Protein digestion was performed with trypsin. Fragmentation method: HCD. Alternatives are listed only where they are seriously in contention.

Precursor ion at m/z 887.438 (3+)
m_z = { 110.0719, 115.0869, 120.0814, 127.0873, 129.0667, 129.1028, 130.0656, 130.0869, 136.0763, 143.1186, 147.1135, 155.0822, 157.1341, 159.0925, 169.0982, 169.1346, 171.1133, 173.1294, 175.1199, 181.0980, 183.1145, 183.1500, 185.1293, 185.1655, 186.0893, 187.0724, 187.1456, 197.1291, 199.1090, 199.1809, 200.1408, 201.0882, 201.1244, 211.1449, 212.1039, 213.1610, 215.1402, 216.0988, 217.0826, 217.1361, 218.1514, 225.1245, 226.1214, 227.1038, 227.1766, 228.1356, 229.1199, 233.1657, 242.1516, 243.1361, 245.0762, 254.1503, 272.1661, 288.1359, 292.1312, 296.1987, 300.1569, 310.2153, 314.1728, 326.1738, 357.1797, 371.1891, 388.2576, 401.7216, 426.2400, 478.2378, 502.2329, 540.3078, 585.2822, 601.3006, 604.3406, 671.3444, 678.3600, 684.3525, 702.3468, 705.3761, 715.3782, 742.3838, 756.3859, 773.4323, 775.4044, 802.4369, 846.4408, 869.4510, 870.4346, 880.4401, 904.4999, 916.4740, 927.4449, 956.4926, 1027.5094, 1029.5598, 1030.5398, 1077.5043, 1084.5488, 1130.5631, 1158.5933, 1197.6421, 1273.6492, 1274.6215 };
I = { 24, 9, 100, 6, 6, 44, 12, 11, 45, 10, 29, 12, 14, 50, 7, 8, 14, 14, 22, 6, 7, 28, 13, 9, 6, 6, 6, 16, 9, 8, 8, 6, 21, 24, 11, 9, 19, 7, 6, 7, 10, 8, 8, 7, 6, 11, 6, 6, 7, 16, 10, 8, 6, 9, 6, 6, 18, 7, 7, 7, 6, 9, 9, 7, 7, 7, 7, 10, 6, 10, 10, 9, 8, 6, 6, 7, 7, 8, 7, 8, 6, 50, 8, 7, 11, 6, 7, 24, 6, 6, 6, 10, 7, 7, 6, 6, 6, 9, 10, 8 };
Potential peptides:
1. LADAMVTWIEAWDELNPTGEGLTK - confident, 99%
PTMs: none; Share of listed intensity explained: 32%; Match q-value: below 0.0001; Residues whose order the peaks leave open: L1-A2, W8-E10, A11-W12, G19-T23
Marked peaks: 129.1028 y_1-H2O, 130.0869 y_1-NH3, 147.1135 y_1, 157.1341 a_2, 159.0925 immonium W, 185.1293 b_2, 201.1244 y_4-NH3(2+), 300.1569 b_3, 314.1728 internal-IEA, 357.1797 internal-ELN, 371.1891 b_4, 401.7216 y_8(2+), 502.2329 b_5, 601.3006 b_6, 604.3406 y_6, 702.3468 b_7, 705.3761 y_7, 802.4369 y_8, 870.4346 b_8-H2O, 916.4740 y_9, 1029.5598 y_10, 1130.5631 b_10, 1158.5933 y_11, 1273.6492 y_12